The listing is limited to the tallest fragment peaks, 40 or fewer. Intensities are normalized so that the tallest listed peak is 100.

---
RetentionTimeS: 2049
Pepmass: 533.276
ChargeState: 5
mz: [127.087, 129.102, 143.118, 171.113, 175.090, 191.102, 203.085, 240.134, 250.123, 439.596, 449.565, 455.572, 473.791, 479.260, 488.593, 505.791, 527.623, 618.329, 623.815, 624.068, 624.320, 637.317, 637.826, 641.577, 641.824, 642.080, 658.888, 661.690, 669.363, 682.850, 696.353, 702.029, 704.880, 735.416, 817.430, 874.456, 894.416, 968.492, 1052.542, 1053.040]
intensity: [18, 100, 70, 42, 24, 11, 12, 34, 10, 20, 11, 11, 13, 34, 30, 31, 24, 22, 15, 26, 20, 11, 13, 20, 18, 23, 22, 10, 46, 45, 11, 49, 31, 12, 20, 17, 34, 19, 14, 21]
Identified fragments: y2+ +KC = 250.123 | y8++ = 473.791 | y11++ +VRD = 658.888 | y11+++ = 439.596 | y14++ +SDD = 817.430 | y15++ +N = 874.456 | y17++ +ST = 968.492 | y19++ +PA = 1052.542 | y19+++ = 702.029 | b2+ +VA = 171.113 | a2+ = 143.118 | y19++ 13C = 1053.040
Assignment: VAMEKPASTNSDDVRDEKVKVLKC, 90%
Molecular formula: C111H192N32O39S2; Calculated monoisotopic mass: 2661.3466 Da; Intensity explained: 31%; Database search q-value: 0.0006; Protein: Glucose-6-phosphate 1-dehydrogenase (G6PD, P11413); Order taken from the database: V1-A2, M3-K5, P6-A7, S8-T9, S11-D13, V14-D16, E17-L22, K23-C24

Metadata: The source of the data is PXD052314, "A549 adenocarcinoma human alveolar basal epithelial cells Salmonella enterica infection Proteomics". Species listed for the study: Escherichia coli and Homo sapiens. The sample: strain: A549; material: cells. The peptides were measured without protease digestion. Instrument: Orbitrap Exploris 480, HCD.